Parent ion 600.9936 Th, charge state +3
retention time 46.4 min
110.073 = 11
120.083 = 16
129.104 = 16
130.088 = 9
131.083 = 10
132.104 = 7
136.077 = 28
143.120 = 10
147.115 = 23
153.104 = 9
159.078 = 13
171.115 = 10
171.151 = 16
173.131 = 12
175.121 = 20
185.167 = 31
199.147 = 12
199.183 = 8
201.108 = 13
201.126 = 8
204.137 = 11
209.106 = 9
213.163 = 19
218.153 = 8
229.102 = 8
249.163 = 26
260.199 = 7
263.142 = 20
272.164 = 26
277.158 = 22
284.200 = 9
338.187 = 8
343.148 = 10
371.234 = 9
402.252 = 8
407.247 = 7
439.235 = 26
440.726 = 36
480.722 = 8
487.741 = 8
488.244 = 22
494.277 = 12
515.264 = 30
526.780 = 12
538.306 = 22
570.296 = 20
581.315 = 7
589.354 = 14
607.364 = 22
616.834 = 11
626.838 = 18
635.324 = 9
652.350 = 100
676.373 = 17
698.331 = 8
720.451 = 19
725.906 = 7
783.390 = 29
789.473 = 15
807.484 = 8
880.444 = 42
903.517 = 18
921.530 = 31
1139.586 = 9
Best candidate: VVAHSILSNPMNVTYR
Confidence in the match: confident
Modifications: none
Formula: C79H129N23O23S
Monoisotopic mass: 1799.9352 Da
Precursor error: +13.2 ppm
Neutral mass: 1799.959 Da
Order taken from the database: A3-H4
Assigned peaks: 175.121 (y1), 338.187 (y2), 439.235 (y3), 538.306 (y4), 652.350 (y5), 783.390 (y6), 880.444 (y7), 440.726 (y7^2), 199.147 (b2), 407.247 (b4), 494.277 (b5), 607.364 (b6), 720.451 (b7), 807.484 (b8), 921.530 (b9), 635.324 (y5-NH3), 589.354 (b6-H2O), 789.473 (b8-H2O), 903.517 (b9-H2O), 171.151 (a2), 143.120 (internal-VA-CO), 171.115 (internal-VA), 173.131 (internal-SI-CO), 201.108 (internal-PM-CO), 201.126 (internal-SI), 209.106 (internal-AH), 229.102 (internal-PM), 343.148 (internal-NPM), 110.073 (immonium H), 136.077 (immonium Y)

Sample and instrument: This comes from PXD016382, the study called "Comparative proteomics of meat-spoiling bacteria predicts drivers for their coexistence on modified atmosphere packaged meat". Sample details: material: bacterial cells; medium: meat simulation medium; time: exponential growth phase. Enzymatic digestion was performed using trypsin. The instrument in this experiment was Q Exactive HF-X; ions were fragmented by HCD.